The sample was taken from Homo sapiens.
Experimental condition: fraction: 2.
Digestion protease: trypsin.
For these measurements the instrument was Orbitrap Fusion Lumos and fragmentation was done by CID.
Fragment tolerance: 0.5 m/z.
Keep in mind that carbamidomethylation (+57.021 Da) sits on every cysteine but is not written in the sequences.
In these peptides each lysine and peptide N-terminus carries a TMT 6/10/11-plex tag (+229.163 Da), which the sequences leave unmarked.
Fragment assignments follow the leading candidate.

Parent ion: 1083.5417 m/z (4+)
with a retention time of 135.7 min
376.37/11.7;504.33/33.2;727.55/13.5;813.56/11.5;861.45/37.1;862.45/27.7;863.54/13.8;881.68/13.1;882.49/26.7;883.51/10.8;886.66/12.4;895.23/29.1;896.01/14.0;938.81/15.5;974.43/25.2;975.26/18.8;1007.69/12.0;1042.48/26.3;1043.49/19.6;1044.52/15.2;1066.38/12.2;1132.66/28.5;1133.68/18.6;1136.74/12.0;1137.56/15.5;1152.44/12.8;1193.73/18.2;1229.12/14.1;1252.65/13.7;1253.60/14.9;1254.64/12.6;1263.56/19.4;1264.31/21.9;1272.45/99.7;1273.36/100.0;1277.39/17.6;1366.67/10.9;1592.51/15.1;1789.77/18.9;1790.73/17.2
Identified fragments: y1 (376.37), y2 (504.33), y5 (861.45), y8 (1132.66), y14++ (881.68), y15++ (938.81), y18++ (1066.38), y22++ (1272.45), b5 (882.49), b6 (1042.48), b8 (1252.65), b9 (1366.67), b10++ (727.55), b12++ (813.56), b18++ (1136.74), b5 iso1 (883.51), b6 iso1 (1043.49), y8 iso1 (1133.68)
Leading candidate: EVNYM[Oxidation]CPLNSDGYPDSLALANNSTLTIGTIDEIQK
Posterior probability: 90%
Runners-up: none in contention
Mods: oxidation on M5 | Elemental formula: C181[13C]8H302N44[15N]2O65S2 | Theoretical neutral mass: 4330.1391 Da | Precursor error: -0.3 ppm | Cleavages seen: 15 of 34 | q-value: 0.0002 | From protein: DNA damage-binding protein 1 (DDB1, Q16531) | Observed mass: 4330.138 Da